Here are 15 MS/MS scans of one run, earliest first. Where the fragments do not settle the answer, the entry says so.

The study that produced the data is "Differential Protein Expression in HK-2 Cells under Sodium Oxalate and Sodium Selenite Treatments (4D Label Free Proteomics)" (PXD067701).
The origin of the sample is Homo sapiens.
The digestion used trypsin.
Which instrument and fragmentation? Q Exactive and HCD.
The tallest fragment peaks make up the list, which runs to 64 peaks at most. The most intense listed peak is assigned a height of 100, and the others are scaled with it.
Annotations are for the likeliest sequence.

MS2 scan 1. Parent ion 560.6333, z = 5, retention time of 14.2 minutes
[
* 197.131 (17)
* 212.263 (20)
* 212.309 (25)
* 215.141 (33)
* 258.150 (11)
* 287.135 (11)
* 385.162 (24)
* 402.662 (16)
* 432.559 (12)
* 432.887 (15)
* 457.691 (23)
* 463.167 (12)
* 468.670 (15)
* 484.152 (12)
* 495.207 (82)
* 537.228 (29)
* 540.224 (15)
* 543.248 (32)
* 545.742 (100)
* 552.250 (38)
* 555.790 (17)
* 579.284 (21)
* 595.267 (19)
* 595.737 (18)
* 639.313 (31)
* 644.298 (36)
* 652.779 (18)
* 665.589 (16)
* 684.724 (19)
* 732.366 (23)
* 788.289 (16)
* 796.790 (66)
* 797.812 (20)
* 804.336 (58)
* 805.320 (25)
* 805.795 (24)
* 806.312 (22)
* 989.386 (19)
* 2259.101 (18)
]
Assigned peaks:
543.248  y4
644.298  y5 +T
804.336  y6 +C[Carbamidomethyl]
402.662  y6^2+
495.207  y8^2+ +GQ
595.267  y10^2+ +VT
652.779  y11^2+ +D
805.795  b13^2+
806.312  b20^3+
457.691  y7-18^2+
796.790  b13-18^2+
215.141  a2
287.135  internal-TGQ
Rank 1: ELC[Carbamidomethyl]SC[Carbamidomethyl]HPHGQC[Carbamidomethyl]EDVTGQC[Carbamidomethyl]TC[Carbamidomethyl]HAR - fairly confident, 90%
Molecular formula: C107H167N39O40S5; Calculated mass: 2798.0836 Da; Matched intensity: 43%; Bond coverage: 7 of 22

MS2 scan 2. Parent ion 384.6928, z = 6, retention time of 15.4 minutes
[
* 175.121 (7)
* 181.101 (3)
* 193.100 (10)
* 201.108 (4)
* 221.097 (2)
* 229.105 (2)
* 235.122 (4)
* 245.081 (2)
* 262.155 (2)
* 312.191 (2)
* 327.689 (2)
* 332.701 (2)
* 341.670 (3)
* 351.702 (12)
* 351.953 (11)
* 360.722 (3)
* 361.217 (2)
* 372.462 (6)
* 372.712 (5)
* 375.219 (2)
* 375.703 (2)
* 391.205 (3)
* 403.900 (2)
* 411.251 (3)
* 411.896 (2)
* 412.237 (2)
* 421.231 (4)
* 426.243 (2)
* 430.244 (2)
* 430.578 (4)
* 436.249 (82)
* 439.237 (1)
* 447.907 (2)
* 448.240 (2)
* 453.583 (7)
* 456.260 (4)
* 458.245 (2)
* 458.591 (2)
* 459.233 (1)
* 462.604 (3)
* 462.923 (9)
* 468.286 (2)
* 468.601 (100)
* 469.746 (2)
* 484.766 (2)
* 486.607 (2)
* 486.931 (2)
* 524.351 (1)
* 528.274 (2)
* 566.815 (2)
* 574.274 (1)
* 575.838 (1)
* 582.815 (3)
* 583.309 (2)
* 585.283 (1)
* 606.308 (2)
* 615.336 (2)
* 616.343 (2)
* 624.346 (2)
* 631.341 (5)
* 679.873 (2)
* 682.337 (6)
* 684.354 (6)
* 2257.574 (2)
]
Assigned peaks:
175.121  y1 +R
262.155  y2 +S
585.283  y5 +GHE
682.337  y6 +P
341.670  y6^2+
221.097  b2 +GY
391.205  b4 +LG
193.100  a2
Rank 1: GYLGPPHQGPPM[Oxidation]HHVPGHESR - fairly confident, 90%
Molecular formula: C101H147N33O28S; Calculated mass: 2302.0814 Da; Matched intensity: 9%; Bond coverage: 6 of 20

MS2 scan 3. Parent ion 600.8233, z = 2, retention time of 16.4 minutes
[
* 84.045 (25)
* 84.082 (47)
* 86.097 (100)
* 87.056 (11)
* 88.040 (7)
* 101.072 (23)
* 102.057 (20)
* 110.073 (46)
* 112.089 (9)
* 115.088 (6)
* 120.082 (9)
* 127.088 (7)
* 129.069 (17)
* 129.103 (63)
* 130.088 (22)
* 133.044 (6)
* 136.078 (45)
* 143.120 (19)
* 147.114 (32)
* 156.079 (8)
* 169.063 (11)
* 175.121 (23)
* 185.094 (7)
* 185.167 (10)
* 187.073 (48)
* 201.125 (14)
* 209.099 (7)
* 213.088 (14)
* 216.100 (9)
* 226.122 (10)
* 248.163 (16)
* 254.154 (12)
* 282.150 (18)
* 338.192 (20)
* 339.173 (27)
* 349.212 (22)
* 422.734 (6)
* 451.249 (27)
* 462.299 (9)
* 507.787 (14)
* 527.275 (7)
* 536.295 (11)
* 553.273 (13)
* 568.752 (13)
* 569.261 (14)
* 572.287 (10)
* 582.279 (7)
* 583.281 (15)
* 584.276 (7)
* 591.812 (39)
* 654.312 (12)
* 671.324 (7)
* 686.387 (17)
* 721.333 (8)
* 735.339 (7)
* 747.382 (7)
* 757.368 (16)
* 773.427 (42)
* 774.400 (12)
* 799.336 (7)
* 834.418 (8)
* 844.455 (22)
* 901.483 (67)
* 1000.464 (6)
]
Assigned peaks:
147.114  y1 +K
248.163  y2 +T
349.212  y3 +T
462.299  y4 +I
686.387  y6 +SH
773.427  y7 +S
844.455  y8 +A
422.734  y8^2+
901.483  y9 +G
451.249  y9^2+
507.787  y10^2+ +L
536.295  y11^2+ +G
187.073  b2 +EG
129.103  y1-18
130.088  y1-17
169.063  b2-18
282.150  b3-18
339.173  b4-18
584.276  b7-18
721.333  b8-18
834.418  b9-18
102.057  a1
591.812  precursor-18^2+
216.100  internal-GAS
84.045  immonium E-18
84.082  immonium K-17
86.097  immonium L/I
110.073  immonium H
Rank 1: EGLGASSHITTK - confident, 99%
Molecular formula: C50H85N15O19; Calculated mass: 1199.6146 Da; Matched intensity: 64%; Bond coverage: 10 of 11

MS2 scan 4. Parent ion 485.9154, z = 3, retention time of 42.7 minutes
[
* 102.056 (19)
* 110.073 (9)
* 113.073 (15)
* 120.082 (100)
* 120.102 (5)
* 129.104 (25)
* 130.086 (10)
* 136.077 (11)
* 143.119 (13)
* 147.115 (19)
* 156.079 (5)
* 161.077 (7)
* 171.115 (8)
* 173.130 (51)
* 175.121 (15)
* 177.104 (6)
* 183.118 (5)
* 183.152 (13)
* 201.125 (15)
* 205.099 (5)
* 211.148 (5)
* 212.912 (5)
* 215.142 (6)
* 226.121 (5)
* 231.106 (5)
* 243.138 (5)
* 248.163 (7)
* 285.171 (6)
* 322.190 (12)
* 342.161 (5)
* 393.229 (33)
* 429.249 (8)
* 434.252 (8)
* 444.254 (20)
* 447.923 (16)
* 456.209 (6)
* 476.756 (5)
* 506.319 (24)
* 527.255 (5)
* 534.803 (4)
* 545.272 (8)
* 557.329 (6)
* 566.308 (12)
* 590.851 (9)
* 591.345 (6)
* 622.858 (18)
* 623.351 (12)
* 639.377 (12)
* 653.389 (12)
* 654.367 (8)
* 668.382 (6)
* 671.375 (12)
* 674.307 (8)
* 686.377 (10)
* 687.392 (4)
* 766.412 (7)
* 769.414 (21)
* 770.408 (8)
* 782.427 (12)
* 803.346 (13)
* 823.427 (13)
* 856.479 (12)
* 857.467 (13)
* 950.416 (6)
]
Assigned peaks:
175.121  y1 +R
322.190  y2 +F
393.229  y3 +A
506.319  y4 +L
653.389  y5 +F
782.427  y6 +E
545.272  b5
674.307  b6 +E
803.346  b7 +E
950.416  b8 +F
183.118  b2-17
527.255  b5-18
102.056  immonium E
120.082  immonium F
Rank 1: KADTEEEFLAFR - confident, 99%
Molecular formula: C65H98N16O22; Calculated mass: 1454.7042 Da; Matched intensity: 34%; Bond coverage: 7 of 11

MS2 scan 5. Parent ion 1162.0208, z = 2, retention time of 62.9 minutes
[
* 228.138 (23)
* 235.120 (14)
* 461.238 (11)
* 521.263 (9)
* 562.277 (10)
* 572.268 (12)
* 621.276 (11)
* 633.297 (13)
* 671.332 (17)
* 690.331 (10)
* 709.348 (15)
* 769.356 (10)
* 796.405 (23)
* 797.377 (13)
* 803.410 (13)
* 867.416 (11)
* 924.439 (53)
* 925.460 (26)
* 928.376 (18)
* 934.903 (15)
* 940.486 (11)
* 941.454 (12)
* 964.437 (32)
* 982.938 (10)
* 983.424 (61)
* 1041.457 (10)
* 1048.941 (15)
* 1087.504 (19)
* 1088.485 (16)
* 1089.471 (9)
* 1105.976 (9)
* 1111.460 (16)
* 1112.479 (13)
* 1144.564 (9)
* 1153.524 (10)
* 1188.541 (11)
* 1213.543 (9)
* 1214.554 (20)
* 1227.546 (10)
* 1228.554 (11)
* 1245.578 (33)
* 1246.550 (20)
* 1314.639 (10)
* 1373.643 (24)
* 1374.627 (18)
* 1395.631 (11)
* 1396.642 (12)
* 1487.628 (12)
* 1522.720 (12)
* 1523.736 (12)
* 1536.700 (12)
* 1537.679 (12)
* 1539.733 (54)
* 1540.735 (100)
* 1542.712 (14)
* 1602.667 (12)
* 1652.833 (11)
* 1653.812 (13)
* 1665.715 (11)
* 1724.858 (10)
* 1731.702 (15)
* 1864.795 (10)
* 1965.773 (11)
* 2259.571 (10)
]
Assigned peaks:
461.238  y4
621.276  y5 +C[Carbamidomethyl]
928.376  y7 +C[Carbamidomethyl]F
1041.457  y8 +L
1112.479  y9 +A
1213.543  y10 +T
982.938  y16^2+
228.138  b2 +IN
1395.631  b12
1537.679  b13-18
1396.642  b12 iso1
Rank 1: INMPHEDC[Carbamidomethyl]ITALC[Carbamidomethyl]FC[Carbamidomethyl]NAEK - fairly confident, 90%
Molecular formula: C96H151N27O32S4; Calculated mass: 2321.9901 Da; Matched intensity: 13%; Bond coverage: 8 of 18

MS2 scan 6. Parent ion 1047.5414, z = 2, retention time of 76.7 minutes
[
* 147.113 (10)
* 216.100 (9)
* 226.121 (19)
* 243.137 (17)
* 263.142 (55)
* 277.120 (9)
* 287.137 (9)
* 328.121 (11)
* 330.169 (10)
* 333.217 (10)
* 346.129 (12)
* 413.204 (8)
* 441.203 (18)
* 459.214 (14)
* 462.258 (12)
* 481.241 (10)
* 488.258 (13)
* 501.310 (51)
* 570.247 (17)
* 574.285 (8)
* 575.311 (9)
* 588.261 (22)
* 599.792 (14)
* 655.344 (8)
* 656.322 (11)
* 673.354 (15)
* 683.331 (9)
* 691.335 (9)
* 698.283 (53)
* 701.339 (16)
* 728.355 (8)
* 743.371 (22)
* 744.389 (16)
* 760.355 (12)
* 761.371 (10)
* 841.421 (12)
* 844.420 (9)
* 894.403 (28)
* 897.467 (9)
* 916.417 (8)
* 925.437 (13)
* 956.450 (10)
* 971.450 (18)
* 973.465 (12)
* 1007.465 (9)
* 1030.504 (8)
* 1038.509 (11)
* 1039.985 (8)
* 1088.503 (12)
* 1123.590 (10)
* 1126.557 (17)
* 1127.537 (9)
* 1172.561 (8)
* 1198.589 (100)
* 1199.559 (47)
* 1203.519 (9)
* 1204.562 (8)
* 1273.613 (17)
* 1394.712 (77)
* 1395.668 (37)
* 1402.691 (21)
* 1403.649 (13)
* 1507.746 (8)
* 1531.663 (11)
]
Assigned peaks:
147.113  y1 +K
333.217  y3 +SV
462.258  y4 +E
1123.590  y10
1394.712  y13 +GVD
971.450  b11
760.355  b16^2+
916.417  b19-17^2+
1038.509  precursor-18^2+
Rank 1: GRPGSGTSGVDSLSNFIESVK - fairly confident, 90%
Molecular formula: C88H144N26O33; Calculated mass: 2093.0389 Da; Matched intensity: 15%; Bond coverage: 6 of 20

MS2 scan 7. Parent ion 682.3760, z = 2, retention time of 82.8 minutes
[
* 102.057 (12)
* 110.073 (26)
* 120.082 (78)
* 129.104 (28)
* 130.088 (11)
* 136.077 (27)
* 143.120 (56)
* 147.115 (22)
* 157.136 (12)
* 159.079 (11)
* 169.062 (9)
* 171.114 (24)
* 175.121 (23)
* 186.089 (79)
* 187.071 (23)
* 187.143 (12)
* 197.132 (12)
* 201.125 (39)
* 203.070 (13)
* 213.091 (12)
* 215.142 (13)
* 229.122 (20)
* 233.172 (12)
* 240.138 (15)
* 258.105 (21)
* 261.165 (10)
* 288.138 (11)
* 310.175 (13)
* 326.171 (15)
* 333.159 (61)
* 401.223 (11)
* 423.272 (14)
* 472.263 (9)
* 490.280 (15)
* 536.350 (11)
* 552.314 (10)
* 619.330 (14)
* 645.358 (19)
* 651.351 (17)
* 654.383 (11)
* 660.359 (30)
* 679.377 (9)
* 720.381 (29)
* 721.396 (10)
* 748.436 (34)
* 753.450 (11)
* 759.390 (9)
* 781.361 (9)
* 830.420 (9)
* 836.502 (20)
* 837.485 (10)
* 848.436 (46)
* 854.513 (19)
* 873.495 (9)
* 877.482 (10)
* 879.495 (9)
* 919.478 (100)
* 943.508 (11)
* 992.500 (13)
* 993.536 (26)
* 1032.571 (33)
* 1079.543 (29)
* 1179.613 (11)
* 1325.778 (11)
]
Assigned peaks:
175.121  y1 +R
679.377  y5
879.495  y7 +SL
993.536  y8 +N
187.071  b2 +DA
258.105  b3 +A
169.062  b2-18
159.079  a2
136.077  immonium Y
Rank 1: DAAINSLVEIYR - fairly confident, 90%
Molecular formula: C60H98N16O20; Calculated mass: 1362.7143 Da; Matched intensity: 12%; Bond coverage: 6 of 11

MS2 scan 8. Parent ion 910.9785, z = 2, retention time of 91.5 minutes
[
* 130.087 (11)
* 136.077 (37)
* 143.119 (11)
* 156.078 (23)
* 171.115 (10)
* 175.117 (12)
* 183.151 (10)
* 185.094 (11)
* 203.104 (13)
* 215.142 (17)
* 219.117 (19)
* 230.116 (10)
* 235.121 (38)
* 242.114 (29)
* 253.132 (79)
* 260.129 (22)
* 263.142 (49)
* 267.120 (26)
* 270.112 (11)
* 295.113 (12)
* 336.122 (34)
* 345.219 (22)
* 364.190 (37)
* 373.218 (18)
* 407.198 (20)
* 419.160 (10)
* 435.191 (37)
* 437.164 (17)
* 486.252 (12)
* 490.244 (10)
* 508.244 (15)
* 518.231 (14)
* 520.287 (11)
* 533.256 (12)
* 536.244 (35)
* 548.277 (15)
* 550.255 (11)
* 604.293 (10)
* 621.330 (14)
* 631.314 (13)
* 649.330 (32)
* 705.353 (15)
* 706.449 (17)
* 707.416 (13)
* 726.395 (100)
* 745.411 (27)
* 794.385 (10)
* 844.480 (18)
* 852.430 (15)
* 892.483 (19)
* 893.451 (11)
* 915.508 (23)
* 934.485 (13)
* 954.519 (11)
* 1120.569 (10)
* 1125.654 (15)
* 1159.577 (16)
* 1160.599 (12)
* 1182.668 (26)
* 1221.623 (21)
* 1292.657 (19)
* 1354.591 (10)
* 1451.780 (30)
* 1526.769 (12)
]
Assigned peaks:
175.117  y1 +R
934.485  y8
1120.569  y10 +SV
1221.623  y11 +T
1292.657  y12 +A
230.116  b3 +SAA
Rank 1: SAAEAVATSVLTQMASQR - fairly confident, 90%
Molecular formula: C74H129N23O28S; Calculated mass: 1819.9098 Da; Matched intensity: 6%; Bond coverage: 6 of 17

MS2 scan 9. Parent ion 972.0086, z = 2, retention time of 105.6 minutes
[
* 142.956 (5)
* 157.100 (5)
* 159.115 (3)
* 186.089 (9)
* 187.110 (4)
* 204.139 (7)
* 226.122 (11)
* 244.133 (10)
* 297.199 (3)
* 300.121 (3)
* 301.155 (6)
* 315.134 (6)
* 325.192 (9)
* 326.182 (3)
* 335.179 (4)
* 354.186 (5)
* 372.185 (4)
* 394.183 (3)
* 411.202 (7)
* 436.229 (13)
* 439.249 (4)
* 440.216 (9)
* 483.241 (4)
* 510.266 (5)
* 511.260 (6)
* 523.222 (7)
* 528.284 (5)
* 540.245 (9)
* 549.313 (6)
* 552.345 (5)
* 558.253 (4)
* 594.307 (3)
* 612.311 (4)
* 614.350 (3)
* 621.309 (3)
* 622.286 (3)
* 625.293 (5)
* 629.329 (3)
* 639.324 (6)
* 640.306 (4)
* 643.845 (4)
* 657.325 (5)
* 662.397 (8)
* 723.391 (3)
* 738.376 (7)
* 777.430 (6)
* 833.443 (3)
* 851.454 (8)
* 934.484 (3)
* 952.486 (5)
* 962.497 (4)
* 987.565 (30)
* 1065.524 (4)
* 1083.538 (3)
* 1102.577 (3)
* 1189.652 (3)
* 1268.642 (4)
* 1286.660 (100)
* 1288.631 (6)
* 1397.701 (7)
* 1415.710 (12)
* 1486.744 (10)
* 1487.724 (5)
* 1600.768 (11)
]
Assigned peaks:
528.284  y4
1286.660  y10
1415.710  b12
510.266  y4-18
511.260  y4-17
1268.642  y10-18
639.324  b6-18
640.306  b6-17
1397.701  b12-18
Rank 1: EAGRSRAHYLHHFSFK - tentative, 60%; alternatively something else - tentative, 40%

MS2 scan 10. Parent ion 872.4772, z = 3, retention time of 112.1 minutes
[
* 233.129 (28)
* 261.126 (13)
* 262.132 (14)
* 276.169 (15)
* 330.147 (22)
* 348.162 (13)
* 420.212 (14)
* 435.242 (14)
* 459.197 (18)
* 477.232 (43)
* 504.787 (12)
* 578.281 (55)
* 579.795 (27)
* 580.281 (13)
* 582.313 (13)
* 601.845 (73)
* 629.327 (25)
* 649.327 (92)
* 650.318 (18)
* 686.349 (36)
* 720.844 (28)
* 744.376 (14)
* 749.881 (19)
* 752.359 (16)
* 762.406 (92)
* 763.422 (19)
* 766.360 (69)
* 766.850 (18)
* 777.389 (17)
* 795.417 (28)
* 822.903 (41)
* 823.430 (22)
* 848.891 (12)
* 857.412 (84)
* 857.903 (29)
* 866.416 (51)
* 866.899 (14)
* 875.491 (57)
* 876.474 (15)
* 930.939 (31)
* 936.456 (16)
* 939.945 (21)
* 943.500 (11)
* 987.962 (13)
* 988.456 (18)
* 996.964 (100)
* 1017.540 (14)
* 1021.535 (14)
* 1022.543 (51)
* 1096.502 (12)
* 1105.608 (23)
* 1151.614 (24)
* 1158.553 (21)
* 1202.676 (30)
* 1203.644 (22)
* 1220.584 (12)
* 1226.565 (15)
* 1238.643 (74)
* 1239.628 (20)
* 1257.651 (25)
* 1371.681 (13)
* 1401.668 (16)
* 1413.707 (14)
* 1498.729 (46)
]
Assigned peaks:
504.787  y10^2+
1105.608  y11 +P
1202.676  y12 +P
601.845  y12^2+
1017.540  y20^2+
582.313  b5
1413.707  b13
876.474  b8-18
795.417  b15-18^2+
Rank 1: MLSHLLQALDYGAPPHGGIALGLDR - tentative, 60%; alternatively something else - tentative, 40%

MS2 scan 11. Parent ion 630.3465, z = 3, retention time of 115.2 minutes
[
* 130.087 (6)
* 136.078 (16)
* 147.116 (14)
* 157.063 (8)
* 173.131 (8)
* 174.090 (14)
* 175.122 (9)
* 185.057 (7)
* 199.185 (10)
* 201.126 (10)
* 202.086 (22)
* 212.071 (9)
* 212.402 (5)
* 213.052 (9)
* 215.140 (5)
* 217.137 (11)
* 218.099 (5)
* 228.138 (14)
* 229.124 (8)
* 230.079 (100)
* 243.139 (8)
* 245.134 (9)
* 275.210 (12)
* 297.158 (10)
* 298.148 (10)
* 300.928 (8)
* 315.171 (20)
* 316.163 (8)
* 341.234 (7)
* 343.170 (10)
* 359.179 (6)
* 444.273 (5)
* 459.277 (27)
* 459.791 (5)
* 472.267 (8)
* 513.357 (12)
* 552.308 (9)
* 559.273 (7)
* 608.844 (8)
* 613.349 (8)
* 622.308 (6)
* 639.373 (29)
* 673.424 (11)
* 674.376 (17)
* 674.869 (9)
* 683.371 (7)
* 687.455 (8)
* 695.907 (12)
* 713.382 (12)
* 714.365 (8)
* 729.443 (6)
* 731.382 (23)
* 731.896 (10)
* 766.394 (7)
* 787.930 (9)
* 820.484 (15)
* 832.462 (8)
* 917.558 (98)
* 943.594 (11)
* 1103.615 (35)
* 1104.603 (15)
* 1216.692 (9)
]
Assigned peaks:
147.116  y1 +K
275.210  y2 +K
687.455  y6
1103.615  y9 +C[Carbamidomethyl]QQ
552.308  y9^2+
1216.692  y10 +I
608.844  y10^2+
674.376  y11^2+ +M
731.382  y12^2+ +N
787.930  y13^2+ +L
202.086  b2 +NS
315.171  b3 +L
130.087  y1-17
185.057  b2-17
297.158  b3-18
298.148  b3-17
174.090  a2
Rank 1: NSLLNMIC[Carbamidomethyl]QQVEAIKK - fairly confident, 90%
Molecular formula: C80H141N23O25S2; Calculated mass: 1887.9910 Da; Matched intensity: 28%; Bond coverage: 9 of 15

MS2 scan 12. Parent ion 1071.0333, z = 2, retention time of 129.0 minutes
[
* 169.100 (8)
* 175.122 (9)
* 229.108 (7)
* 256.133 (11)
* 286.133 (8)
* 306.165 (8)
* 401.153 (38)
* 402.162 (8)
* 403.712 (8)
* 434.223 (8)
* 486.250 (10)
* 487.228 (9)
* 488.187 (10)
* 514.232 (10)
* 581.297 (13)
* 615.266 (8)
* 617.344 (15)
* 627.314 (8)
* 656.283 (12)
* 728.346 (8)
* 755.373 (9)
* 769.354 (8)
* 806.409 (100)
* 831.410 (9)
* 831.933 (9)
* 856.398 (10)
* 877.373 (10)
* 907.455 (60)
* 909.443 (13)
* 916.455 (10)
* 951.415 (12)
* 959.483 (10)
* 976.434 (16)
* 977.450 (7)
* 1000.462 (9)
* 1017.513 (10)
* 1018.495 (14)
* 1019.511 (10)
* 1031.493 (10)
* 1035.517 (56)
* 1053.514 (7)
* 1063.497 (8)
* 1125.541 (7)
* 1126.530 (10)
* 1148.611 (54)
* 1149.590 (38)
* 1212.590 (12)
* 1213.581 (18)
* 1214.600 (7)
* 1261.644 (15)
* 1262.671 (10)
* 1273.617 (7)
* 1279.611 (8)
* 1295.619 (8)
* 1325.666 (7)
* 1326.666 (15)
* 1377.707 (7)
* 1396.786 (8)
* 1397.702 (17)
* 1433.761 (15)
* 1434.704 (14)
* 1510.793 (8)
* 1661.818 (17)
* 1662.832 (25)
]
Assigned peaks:
434.223  y4
1434.704  y12
976.434  y9-18
977.450  y9-17
Rank 1: LEMYGIRFHMASDREGTK - tentative, 60%; alternatively something else - tentative, 40%

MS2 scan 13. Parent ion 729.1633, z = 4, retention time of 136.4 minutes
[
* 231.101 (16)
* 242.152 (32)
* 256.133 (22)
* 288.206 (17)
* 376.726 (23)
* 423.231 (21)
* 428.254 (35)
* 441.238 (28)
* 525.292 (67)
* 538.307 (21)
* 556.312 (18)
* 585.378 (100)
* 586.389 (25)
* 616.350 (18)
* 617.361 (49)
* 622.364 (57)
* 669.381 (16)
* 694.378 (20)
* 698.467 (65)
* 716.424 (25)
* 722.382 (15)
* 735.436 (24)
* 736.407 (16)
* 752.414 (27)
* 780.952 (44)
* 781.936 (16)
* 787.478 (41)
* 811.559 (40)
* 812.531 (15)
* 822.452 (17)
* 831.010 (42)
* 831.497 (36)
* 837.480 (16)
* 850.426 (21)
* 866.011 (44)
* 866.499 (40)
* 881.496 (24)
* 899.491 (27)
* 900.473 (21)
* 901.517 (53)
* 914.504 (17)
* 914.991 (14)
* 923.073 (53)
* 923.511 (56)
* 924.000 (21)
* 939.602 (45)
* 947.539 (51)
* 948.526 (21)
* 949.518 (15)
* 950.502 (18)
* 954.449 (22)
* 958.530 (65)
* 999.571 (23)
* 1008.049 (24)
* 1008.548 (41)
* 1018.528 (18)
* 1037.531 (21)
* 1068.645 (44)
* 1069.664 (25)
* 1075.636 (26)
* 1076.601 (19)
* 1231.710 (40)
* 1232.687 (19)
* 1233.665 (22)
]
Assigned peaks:
428.254  y4
622.364  y6 +PP
735.436  y7 +L
1075.636  y10 +KPD
538.307  y10^2+
1231.710  y12 +GV
616.350  y12^2+
716.424  y14^2+ +SL
837.480  y16^2+ +IE
958.530  y19^2+ +ANG
1008.049  y20^2+ +V
242.152  b2 +LQ
556.312  b6
669.381  b7 +L
899.491  b9 +TE
914.504  y18-17^2+
949.518  y19-18^2+
1008.548  y20^2+ iso1
Rank 1: LQAAATLTEVANGIESLGVKPDLPPPPSK - fairly confident, 90%
Molecular formula: C130H217N33O42; Calculated mass: 2912.5859 Da; Matched intensity: 26%; Bond coverage: 12 of 28

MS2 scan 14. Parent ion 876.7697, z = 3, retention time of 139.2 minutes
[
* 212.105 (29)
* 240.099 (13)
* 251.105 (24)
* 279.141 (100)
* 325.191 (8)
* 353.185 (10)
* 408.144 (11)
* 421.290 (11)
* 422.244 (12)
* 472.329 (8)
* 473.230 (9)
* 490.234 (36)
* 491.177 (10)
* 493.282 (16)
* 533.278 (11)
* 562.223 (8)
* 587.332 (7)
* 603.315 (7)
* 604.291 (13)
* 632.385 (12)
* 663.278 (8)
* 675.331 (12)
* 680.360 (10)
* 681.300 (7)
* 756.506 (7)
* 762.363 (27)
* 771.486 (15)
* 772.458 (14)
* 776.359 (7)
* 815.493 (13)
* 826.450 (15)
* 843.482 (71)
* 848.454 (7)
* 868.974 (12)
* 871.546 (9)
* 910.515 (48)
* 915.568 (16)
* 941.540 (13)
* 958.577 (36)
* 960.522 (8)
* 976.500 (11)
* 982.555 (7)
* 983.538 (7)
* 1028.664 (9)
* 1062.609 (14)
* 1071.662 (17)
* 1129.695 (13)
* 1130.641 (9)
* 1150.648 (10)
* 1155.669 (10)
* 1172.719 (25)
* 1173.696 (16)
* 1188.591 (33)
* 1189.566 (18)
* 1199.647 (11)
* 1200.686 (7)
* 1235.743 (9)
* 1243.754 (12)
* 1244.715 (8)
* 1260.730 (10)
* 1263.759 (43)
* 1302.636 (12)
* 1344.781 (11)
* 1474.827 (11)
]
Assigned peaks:
604.291  y5
675.331  y6 +A
762.363  y7 +S
976.500  y9 +TL
1188.591  y11 +PD
1302.636  y12 +N
240.099  b2 +[Gln->pyro-Glu]-QQ
353.185  b3 +L
533.278  b5-18
212.105  a2
325.191  a3
Rank 1: [Gln->pyro-Glu]-QQLPTFLQQMQNPDTLSAMSNPR - fairly confident, 90%
Molecular formula: C112H178N32O37S2; Calculated mass: 2627.2472 Da; Matched intensity: 17%; Bond coverage: 8 of 22

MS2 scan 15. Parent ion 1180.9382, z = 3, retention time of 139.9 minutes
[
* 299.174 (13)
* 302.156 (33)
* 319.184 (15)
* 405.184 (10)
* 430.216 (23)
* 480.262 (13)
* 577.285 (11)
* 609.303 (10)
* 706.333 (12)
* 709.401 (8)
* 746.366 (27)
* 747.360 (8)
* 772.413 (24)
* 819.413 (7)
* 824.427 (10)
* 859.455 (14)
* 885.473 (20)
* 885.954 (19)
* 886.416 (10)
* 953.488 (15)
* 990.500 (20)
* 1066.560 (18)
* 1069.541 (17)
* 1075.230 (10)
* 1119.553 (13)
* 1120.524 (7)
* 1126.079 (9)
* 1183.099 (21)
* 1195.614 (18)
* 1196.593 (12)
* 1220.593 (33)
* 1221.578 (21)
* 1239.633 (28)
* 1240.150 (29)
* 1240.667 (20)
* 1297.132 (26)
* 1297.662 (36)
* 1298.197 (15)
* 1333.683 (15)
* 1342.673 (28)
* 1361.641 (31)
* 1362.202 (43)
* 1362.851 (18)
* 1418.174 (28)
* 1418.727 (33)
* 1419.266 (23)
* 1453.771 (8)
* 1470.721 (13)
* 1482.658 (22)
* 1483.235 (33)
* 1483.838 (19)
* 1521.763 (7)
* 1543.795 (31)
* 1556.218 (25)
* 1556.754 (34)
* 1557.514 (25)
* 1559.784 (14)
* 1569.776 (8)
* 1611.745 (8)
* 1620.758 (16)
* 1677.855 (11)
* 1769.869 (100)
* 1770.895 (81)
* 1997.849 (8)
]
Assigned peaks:
480.262  y4
609.303  y5 +E
746.366  y6 +H
859.455  y7 +I
990.500  y8 +M
1119.553  y9 +E
1220.593  y10 +T
1333.683  y11 +L
1543.795  y13 +PL
772.413  y13^2+
1769.869  y15 +PE
1069.541  y18^2+ +RPD
1126.079  y19^2+ +L
1183.099  y20^2+ +N
1239.633  y21^2+ +L
1297.132  y22^2+ +D
302.156  b3 +MAV
430.216  b4 +Q
577.285  b5 +F
706.333  b6 +E
819.413  b7 +L
1559.784  b13
1770.895  precursor^2+
299.174  internal-AVQ
Rank 1: MAVQFELEDLNLRPDPEPLLTEMIHEAAYR - confident, 99%
Molecular formula: C157H246N40O49S2; Calculated mass: 3539.7429 Da; Matched intensity: 44%; Bond coverage: 21 of 29